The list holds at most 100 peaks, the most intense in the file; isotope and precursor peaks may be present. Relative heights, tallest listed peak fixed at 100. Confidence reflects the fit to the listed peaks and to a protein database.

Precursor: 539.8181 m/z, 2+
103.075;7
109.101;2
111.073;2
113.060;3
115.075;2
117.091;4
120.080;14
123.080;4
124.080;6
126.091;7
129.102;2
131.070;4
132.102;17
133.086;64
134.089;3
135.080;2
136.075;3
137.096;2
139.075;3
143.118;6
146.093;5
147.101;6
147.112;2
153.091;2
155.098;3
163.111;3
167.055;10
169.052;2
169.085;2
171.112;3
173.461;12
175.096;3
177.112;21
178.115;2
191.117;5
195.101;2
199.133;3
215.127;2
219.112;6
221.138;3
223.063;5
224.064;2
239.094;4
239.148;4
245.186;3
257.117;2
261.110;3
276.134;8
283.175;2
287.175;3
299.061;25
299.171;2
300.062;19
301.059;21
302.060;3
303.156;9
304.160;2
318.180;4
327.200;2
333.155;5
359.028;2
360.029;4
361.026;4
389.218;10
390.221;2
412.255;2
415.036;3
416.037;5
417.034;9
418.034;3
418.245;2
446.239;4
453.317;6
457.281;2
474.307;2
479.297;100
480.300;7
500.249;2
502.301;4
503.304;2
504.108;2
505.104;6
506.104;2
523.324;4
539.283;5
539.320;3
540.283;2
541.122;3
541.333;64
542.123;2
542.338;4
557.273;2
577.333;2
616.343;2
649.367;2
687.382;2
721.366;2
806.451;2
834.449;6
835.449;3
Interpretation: FAIGLFQGLI
Assignment confidence: 90%
Modified residues: none; Calculated monoisotopic mass: 1077.6223 Da; Explained intensity: 12%; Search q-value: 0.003; Precursor neutral mass: 1077.622 Da; Residues the ladder does not order: F1-A2, I3-G4, Q7-G8
Peaks accounted for: 132.102 = y1 | 245.186 = y2 | 577.333 = y5 | 219.112 = b2 | 389.218 = b4 | 502.301 = b5 | 649.367 = b6 | 834.449 = b8 | 412.255 = y4-H2O | 191.117 = a2 | 474.307 = a5 | 806.451 = a8 | 120.080 = imm. F | 390.221 = b4 iso1 | 503.304 = b5 iso1 | 835.449 = b8 iso1

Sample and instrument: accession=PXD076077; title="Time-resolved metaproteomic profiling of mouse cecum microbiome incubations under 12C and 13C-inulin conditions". Enzyme: trypsin. Instrument = Orbitrap Fusion; fragmentation = HCD.